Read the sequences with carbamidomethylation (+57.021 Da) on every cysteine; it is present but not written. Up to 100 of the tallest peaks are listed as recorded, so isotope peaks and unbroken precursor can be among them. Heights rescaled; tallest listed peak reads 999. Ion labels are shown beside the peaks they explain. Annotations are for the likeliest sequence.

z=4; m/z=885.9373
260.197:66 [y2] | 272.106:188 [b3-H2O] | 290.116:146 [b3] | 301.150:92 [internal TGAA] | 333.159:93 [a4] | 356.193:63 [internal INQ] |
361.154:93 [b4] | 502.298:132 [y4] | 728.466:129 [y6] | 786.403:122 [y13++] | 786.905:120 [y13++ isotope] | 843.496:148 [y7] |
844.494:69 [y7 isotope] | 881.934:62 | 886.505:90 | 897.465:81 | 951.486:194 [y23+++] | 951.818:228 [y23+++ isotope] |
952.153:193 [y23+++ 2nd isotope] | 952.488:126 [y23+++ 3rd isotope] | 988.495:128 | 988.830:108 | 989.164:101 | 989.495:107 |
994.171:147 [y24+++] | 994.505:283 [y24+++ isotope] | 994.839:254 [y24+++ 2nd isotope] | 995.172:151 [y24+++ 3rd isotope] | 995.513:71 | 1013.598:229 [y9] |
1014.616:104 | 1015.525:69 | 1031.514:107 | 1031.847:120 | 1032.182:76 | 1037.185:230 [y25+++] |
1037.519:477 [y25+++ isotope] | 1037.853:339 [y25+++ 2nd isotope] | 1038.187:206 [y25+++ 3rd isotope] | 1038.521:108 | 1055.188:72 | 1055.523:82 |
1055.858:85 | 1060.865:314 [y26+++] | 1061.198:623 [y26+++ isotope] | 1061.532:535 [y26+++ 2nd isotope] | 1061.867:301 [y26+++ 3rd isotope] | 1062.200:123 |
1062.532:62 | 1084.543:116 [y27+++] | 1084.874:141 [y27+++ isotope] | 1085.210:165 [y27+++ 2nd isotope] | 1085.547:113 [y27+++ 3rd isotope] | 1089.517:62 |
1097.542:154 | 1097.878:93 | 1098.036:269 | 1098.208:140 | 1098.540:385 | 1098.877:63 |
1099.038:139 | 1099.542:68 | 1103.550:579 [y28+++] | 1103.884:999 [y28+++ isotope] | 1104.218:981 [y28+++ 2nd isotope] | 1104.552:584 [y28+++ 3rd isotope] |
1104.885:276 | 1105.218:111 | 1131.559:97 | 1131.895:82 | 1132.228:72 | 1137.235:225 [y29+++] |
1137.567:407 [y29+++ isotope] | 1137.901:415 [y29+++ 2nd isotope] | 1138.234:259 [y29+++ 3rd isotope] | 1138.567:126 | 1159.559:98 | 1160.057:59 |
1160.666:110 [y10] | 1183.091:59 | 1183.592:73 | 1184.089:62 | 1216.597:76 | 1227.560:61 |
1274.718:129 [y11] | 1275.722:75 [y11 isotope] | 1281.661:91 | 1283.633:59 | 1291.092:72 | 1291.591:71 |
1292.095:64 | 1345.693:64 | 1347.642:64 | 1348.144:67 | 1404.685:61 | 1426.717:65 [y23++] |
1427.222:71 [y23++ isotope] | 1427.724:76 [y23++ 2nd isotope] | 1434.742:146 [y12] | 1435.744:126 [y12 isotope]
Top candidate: MTGAAEQYQYILRDESLHCNFGIDLINQIK, probability 99%
Molecular formula: C155H242N42O49S2; Theoretical neutral mass: 3539.7177 Da; Explained intensity: 71%; Bonds covered: 16 of 29; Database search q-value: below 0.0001; Measured neutral mass: 3539.720 Da; Order not shown by the fragments: Y8-L17, G22-I23, N27-Q28, I29-K30

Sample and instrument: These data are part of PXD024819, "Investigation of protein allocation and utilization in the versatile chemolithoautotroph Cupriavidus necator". Taxonomy: Cupriavidus necator H16. Recorded for this sample: strain: H16 (DSM 428); genome: GCA_000009285.2; material: whole cells; setting: chemostat steady state; medium: minimal medium, ammonium limitation (fructose carbon source); dilution rate: 0.20 per hour. Peptides were generated by digestion with trypsin. Setup: Q Exactive HF, HCD.